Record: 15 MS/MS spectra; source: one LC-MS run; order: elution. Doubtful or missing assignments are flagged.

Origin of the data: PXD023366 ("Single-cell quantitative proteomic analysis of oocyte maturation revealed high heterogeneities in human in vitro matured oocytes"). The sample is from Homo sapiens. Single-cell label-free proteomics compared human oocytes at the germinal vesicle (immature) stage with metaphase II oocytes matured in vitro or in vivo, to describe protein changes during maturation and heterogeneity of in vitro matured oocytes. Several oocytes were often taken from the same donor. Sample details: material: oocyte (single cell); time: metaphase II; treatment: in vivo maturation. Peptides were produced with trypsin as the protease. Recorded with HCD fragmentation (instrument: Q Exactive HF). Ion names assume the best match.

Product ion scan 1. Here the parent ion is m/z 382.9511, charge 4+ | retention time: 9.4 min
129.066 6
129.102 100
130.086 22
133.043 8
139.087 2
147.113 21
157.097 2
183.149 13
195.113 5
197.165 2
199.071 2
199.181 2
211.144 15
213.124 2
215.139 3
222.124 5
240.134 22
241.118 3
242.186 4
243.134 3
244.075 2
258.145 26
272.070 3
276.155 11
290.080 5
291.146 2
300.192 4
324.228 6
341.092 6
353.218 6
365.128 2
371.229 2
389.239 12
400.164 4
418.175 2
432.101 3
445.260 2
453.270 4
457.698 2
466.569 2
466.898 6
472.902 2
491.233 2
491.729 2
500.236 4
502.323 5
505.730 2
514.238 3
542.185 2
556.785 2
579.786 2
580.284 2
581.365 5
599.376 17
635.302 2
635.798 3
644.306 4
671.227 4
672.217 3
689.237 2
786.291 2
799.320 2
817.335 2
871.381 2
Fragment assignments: 129.102 = y1-H2O, 130.086 = y1-NH3, 133.043 = Imm-C(cam), 147.113 = y1, 242.186 = b2, 258.145 = y2-H2O, 276.155 = y2, 300.192 = y5 2+, 324.228 = int PLL, 353.218 = b3-H2O, 371.229 = b3, 389.239 = y3, 400.164 = int C[+57.0215]E[-18.0106]K, 418.175 = int KEC[+57.0215], 432.101 = int C[+57.0215]C[+57.0215]E[-18.0106], 453.270 = int PLLE, 502.323 = y4, 505.730 = b8-NH3 2+, 514.238 = b8 2+, 579.786 = y9 2+, 580.284 = y9 2+ isotope, 581.365 = y5-H2O, 599.376 = y5, 635.302 = y10-H2O 2+, 635.798 = y10-NH3 2+, 644.306 = y10 2+
Proposed peptide: LKEC[+57.0215]C[+57.0215]E[-18.0106]KPLLEK
Probability: 80%
Next best: LKE[-18.0106]C[+57.0215]C[+57.0215]EKPLLEK - 10%
Same sequence; the site is what is uncertain.

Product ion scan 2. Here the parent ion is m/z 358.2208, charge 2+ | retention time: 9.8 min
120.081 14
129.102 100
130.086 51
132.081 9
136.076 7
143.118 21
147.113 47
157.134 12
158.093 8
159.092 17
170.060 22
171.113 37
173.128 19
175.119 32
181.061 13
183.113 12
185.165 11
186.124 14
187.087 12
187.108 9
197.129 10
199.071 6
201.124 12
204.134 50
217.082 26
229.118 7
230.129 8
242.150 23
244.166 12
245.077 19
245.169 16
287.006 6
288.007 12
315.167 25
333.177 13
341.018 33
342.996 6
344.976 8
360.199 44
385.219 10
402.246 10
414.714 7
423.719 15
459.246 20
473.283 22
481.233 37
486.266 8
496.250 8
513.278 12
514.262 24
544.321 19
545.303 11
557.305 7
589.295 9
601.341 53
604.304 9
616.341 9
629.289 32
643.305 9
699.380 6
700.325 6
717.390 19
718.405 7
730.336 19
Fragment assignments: 143.118 = a2, 158.093 = y1-NH3, 171.113 = b2, 175.119 = y1, 242.150 = b3, 360.199 = y4, 473.283 = y5, 544.321 = y6, 601.341 = y7
Proposed peptide: LGALGGAR with an M+1 precursor
Probability: 99%

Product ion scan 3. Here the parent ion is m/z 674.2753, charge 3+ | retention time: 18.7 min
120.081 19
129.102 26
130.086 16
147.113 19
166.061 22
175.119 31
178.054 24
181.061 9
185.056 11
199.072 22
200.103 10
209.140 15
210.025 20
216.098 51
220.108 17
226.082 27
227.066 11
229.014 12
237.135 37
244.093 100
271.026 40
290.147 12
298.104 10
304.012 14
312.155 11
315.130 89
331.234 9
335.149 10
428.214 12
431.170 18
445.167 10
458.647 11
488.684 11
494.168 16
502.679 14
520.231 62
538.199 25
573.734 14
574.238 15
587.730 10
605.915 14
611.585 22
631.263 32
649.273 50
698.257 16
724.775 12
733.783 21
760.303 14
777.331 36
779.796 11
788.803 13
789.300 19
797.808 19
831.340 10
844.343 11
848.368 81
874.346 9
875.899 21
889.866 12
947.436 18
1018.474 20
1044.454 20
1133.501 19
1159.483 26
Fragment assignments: 175.119 = y1, 200.103 = int QA, 216.098 = a2, 226.082 = b2-H2O, 227.066 = b2-NH3, 244.093 = b2, 298.104 = b3-NH3, 315.130 = b3, 335.149 = y2, 428.214 = b4, 520.231 = y4, 631.263 = y5-H2O, 649.273 = y5, 760.303 = y6-NH3, 777.331 = y6, 831.340 = y7-NH3, 848.368 = y7, 947.436 = y8, 1018.474 = y9
Proposed peptide: NEAIQAAHDAVAQEGQC[+57.0215]R plus an iron(III) ion in place of three protons (+52.911 Da), site not determined
Probability: 90%

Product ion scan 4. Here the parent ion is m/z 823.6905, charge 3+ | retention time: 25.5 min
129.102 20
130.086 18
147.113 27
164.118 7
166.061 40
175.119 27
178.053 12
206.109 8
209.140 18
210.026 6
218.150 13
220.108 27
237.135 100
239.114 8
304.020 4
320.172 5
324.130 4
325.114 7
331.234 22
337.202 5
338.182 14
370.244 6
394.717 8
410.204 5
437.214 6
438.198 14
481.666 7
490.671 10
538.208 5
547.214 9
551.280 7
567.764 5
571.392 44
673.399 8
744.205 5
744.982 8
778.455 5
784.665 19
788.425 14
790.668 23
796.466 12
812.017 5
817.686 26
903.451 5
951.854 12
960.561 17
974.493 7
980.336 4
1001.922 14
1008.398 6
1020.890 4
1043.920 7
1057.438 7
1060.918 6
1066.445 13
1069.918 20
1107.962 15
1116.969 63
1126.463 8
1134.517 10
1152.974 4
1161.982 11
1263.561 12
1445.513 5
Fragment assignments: 175.119 = y1, 538.208 = b9-H2O 2+, 547.214 = b9 2+, 567.764 = y9 2+, 817.686 = parent-H2O 3+, 1134.517 = y9, 1263.561 = y10
Proposed peptide: YVHPLTEEAIEEMERDGLER with an iron(III) ion in place of three protons (+52.911 Da) (unlocalised)
Probability: 40%

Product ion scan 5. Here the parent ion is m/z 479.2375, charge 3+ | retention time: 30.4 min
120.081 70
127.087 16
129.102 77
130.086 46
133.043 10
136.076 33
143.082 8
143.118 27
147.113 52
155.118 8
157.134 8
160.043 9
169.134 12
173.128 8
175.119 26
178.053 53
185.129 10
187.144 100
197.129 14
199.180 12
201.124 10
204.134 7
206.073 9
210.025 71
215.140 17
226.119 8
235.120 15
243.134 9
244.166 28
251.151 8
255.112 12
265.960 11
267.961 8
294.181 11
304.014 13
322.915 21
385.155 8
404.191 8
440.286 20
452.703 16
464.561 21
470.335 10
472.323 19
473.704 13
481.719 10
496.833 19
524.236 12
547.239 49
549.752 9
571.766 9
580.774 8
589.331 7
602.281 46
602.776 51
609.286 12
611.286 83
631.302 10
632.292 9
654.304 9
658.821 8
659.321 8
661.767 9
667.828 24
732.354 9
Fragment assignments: 120.081 = Imm-F, 129.102 = y1-H2O, 130.086 = y1-NH3, 136.076 = Imm-Y, 147.113 = y1, 187.144 = a2, 197.129 = b2-H2O, 215.140 = b2, 294.181 = y2, 481.719 = y7 2+, 571.766 = b9 2+, 602.281 = y9-H2O 2+, 602.776 = y9-NH3 2+, 611.286 = y9 2+, 658.821 = y10-H2O 2+, 659.321 = y10-NH3 2+, 667.828 = y10 2+
Proposed peptide: TIMKPLEYQFK and a calcium ion in place of two protons (+37.947 Da), position not fixed by the fragments
Probability: 90%

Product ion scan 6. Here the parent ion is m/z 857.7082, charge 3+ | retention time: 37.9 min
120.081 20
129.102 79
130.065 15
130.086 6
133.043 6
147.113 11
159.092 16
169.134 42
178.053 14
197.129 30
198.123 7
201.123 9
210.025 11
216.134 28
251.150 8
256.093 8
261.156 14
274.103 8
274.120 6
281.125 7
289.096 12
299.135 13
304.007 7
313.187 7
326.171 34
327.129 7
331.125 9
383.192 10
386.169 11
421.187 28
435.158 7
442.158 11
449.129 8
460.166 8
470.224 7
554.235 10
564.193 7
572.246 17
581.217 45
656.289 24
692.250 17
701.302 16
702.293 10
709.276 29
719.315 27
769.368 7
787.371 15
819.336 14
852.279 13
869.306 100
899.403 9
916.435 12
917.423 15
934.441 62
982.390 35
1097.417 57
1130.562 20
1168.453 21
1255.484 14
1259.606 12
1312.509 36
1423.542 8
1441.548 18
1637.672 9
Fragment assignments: 120.081 = Imm-F, 129.102 = y1-H2O, 130.086 = y1-NH3, 133.043 = Imm-C(cam), 147.113 = y1, 159.092 = Imm-W, 169.134 = int PV-CO, 197.129 = int PV, 198.123 = b2-H2O, 216.134 = b2, 256.093 = int EGS-H2O, 261.156 = y2, 274.103 = int EGS, 274.120 = int SW, 281.125 = int PSN-H2O, 289.096 = int C[+57.0215]Q, 299.135 = int PSN, 313.187 = b3, 326.171 = int PVE, 331.125 = int GSAD, 383.192 = b4-NH3, 386.169 = int PSNS, 421.187 = y3, 435.158 = y6 2+, 449.129 = int C[+57.0215]QC[+57.0215], 470.224 = int PVEGS, 564.193 = y4-NH3, 572.246 = int PSNSW, 581.217 = y4, 692.250 = y5-NH3, 709.276 = y5, 719.315 = int PSNSWF, 769.368 = b7-H2O, 787.371 = b7, 819.336 = y14 2+, 852.279 = y6-NH3, 869.306 = y6, 916.435 = b8-H2O, 917.423 = b8-NH3, 934.441 = b8, 982.390 = y7, 1097.417 = y8, 1130.562 = b10, 1168.453 = y9, 1255.484 = y10, 1259.606 = b11, 1312.509 = y11, 1423.542 = y12-H2O, 1441.548 = y12, 1637.672 = y14
Proposed peptide: SKPSNSWFPVEGSADIC[+57.0215]QC[+57.0215]C[+57.0215]NK
Probability: 99%

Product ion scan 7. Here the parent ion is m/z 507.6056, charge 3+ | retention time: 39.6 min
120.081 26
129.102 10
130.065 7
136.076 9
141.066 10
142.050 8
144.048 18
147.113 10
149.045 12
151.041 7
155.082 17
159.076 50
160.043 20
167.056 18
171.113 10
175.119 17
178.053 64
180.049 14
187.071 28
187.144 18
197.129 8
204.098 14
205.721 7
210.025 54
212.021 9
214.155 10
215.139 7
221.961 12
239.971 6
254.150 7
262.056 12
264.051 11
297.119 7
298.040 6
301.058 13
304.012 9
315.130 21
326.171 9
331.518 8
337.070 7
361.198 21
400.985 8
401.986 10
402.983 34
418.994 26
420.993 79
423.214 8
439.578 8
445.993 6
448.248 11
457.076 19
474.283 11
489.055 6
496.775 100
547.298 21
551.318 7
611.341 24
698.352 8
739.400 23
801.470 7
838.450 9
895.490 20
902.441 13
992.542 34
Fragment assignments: 159.076 = a2, 175.119 = y1, 187.071 = b2, 254.150 = int PGV, 297.119 = b3-H2O, 315.130 = b3, 361.198 = y2, 448.248 = y7 2+, 474.283 = y3, 496.775 = y8 2+, 547.298 = y9 2+, 611.341 = y4, 739.400 = y5, 895.490 = y7, 992.542 = y8
Proposed peptide: N[+0.9840]AQITPGVQHLWR
Probability: 98%

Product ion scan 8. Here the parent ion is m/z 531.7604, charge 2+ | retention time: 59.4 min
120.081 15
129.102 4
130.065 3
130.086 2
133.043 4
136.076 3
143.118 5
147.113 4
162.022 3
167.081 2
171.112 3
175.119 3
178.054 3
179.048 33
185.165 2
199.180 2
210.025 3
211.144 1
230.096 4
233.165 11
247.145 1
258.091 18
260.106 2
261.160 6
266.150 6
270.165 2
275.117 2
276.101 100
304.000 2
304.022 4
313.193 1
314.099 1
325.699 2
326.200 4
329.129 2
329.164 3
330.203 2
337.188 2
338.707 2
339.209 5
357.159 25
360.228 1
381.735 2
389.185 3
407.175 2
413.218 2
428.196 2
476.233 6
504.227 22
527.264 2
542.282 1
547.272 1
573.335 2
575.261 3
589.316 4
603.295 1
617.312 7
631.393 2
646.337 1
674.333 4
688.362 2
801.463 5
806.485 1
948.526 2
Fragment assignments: 120.081 = Imm-F, 133.043 = Imm-C(cam), 143.118 = a2, 171.112 = b2, 179.048 = y1, 211.144 = int IP, 233.165 = int FI-CO, 247.145 = int VF, 258.091 = y2-H2O, 260.106 = int C[+57.0215]V, 261.160 = int FI, 276.101 = y2, 329.129 = int APC[+57.0215], 357.159 = int PC[+57.0215]V, 360.228 = int VFI, 389.185 = y3, 407.175 = int C[+57.0215]VF, 428.196 = b4, 504.227 = int PC[+57.0215]VF, 527.264 = b5, 617.312 = int PC[+57.0215]VFI, 646.337 = a6, 674.333 = b6
Proposed peptide: VAPC[+57.0215]VFIPC[+57.0215]
Probability: 99%

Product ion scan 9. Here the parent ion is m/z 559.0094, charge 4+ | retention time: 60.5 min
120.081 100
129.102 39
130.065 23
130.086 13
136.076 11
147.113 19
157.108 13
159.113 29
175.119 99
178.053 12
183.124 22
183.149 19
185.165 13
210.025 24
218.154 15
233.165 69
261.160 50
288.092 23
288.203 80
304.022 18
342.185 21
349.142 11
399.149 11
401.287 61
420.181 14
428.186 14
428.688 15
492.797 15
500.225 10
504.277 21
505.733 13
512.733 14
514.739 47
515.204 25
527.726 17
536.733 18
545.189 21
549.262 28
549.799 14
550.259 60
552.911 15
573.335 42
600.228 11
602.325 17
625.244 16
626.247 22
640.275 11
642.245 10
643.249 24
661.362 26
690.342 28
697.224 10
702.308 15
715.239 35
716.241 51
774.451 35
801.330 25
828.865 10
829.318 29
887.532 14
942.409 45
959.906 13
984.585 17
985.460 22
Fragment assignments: 120.081 = Imm-F, 157.108 = y1-H2O, 175.119 = y1, 288.203 = y2, 504.277 = y4, 690.342 = y6, 828.865 = y15 2+, 959.906 = y17 2+
Proposed peptide: KSVFDGDDLMVQGLGESELR and a calcium ion in place of two protons (+37.947 Da), position not fixed by the fragments
Probability: 40%

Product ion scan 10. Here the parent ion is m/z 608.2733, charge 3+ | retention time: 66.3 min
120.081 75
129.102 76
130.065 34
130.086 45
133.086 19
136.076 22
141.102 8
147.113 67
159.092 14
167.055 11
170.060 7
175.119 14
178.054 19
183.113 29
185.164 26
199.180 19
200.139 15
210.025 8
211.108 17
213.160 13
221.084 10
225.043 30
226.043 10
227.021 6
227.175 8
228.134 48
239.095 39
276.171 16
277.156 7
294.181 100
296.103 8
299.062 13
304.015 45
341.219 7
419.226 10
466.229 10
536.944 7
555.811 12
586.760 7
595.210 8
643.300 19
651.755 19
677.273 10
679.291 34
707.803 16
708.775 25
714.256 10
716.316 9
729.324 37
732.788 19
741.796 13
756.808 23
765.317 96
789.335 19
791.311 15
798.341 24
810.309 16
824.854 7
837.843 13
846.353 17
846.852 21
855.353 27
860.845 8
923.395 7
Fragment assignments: 120.081 = Imm-F, 129.102 = y1-H2O, 130.086 = y1-NH3, 136.076 = Imm-Y, 147.113 = y1, 200.139 = a2, 211.108 = b2-NH3, 228.134 = b2, 276.171 = y2-H2O, 277.156 = y2-NH3, 294.181 = y2, 341.219 = b3, 466.229 = y4, 677.273 = y12 2+, 732.788 = y13-H2O 2+, 741.796 = y13 2+, 789.335 = y14-H2O 2+, 798.341 = y14 2+, 846.353 = y15-H2O 2+, 846.852 = y15-NH3 2+, 855.353 = y15 2+
Proposed peptide: LNLEAINYMAADGDFK, carrying a calcium ion in place of two protons (+37.947 Da) at an undetermined site
Probability: 40%

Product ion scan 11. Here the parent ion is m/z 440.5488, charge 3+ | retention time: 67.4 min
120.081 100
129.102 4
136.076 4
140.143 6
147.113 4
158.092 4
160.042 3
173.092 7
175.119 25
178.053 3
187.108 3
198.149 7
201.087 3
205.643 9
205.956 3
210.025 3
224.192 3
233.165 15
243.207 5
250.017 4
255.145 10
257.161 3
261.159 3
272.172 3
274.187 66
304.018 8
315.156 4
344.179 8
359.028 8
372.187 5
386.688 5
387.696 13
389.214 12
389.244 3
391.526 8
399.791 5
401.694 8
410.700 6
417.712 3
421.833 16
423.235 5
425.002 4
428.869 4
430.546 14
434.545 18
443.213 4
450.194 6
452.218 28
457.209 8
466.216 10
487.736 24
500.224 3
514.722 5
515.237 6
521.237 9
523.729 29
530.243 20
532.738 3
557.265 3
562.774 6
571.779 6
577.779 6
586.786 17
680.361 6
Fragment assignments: 120.081 = Imm-F, 158.092 = y1-NH3, 175.119 = y1, 187.108 = int VS, 233.165 = a2, 257.161 = y2-NH3, 261.159 = b2, 274.187 = y2, 372.187 = y3-NH3, 389.214 = y3, 391.526 = y10 3+, 434.545 = parent-H2O 3+, 521.237 = y9-H2O 2+, 530.243 = y9 2+, 577.779 = y10-H2O 2+, 586.786 = y10 2+
Proposed peptide: FLFGLVSEDVR + a calcium ion in place of two protons (+37.947 Da) (site open)
Probability: 90%

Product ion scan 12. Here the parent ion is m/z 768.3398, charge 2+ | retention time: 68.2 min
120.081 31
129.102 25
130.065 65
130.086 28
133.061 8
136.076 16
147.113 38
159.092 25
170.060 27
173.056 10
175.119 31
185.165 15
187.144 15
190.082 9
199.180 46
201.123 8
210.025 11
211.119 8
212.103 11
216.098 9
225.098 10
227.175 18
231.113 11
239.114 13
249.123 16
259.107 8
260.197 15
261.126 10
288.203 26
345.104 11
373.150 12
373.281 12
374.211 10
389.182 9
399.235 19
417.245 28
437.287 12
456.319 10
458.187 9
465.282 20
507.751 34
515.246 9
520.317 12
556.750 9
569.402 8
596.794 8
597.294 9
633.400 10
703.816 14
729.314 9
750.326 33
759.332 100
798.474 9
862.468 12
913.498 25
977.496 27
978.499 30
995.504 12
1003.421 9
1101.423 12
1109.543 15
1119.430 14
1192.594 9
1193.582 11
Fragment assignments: nothing assigned
Proposed peptide: none found

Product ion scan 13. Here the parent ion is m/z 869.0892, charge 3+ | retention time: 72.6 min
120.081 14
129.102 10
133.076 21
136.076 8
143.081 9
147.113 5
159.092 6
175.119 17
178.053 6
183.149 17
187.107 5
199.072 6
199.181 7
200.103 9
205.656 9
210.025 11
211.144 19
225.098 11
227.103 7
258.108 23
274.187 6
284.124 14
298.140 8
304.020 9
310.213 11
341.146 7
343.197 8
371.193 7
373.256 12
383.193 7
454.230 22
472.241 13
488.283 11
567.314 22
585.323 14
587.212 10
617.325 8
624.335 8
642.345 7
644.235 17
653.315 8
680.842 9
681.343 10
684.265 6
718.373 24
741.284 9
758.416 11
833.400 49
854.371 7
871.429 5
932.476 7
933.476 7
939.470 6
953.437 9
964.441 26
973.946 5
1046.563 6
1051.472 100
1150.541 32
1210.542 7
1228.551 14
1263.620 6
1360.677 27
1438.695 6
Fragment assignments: 143.081 = b2, 175.119 = y1, 183.149 = int PL-CO, 187.107 = int VS, 211.144 = int PL, 227.103 = int EP, 258.108 = b3, 274.187 = y2, 310.213 = int PLV, 343.197 = a4, 371.193 = b4, 373.256 = y3, 454.230 = b5-H2O, 472.241 = b5, 488.283 = y4, 567.314 = b6-H2O, 585.323 = b6, 617.325 = y5, 624.335 = b7-H2O, 642.345 = b7, 680.842 = y12 2+, 681.343 = y12 2+ isotope, 718.373 = y6, 833.400 = y7, 964.441 = y8, 1051.472 = y9, 1150.541 = y10, 1263.620 = y11, 1360.677 = y12
Proposed peptide: AADLTLGP[+15.9949]EAC[+57.0215]EPLVSMDTEDVVR with an M+1 precursor
Probability: 70%
Next best: AADLTLGPEAC[+57.0215]EP[+15.9949]LVSMDTEDVVR with an M+1 precursor - 20%
Same sequence; the site is what is uncertain.

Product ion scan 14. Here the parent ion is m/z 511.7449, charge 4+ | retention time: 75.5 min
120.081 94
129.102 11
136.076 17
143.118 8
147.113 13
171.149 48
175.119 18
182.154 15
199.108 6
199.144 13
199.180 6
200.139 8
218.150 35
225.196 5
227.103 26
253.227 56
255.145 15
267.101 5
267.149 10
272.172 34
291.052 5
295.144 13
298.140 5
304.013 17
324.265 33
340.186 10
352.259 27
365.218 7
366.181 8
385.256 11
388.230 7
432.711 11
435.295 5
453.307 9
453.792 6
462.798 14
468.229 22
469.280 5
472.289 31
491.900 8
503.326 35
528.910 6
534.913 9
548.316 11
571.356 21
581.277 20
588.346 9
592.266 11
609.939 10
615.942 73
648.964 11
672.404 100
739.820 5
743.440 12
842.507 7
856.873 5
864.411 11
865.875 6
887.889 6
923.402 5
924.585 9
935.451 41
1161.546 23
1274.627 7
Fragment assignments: 120.081 = Imm-F, 136.076 = Imm-Y, 171.149 = a2, 175.119 = y1, 199.144 = b2, 255.145 = y2-NH3, 272.172 = y2, 385.256 = y3, 548.316 = y4, 887.889 = y15 2+
Proposed peptide: VVAGDEWLFEGPGTYIPR plus a potassium ion in place of a proton (+37.956 Da), site not determined
Probability: 40%

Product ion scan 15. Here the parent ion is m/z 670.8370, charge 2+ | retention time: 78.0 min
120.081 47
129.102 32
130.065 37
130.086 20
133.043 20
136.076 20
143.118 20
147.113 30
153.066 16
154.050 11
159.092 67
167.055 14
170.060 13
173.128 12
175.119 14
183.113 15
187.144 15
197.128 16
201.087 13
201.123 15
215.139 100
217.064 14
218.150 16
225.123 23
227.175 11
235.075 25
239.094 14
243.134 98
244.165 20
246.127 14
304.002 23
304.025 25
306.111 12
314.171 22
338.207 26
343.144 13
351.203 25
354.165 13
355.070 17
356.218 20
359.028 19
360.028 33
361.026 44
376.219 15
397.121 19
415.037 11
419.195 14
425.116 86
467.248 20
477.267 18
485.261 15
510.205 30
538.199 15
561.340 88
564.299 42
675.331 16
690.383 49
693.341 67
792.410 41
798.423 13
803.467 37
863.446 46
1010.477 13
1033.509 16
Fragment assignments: 120.081 = Imm-F, 129.102 = y1-H2O, 130.086 = y1-NH3, 133.043 = Imm-C(cam), 147.113 = y1, 246.127 = a2, 338.207 = int LLE-H2O, 351.203 = y3, 356.218 = int LLE, 397.121 = a3, 425.116 = b3, 510.205 = a4, 538.199 = b4, 561.340 = y5, 690.383 = y6, 803.467 = y7
Proposed peptide: IC[+57.0215]C[+47.9847]LLEPLGFK
Probability: 90%